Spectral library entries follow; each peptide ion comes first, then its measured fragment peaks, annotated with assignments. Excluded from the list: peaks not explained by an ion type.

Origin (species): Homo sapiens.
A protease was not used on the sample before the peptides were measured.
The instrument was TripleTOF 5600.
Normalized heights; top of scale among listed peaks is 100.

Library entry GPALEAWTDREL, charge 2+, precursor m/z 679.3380
<peaks>
1019.478, 100.00% y8
890.437, 85.11% y7
819.400, 57.47% y6
155.082, 37.82% b2
417.244, 33.08% y3
226.118, 30.22% b3
1203.579, 28.08% y10
1132.542, 23.67% y9
633.317, 20.43% y5
</peaks>
Match probability: 0.99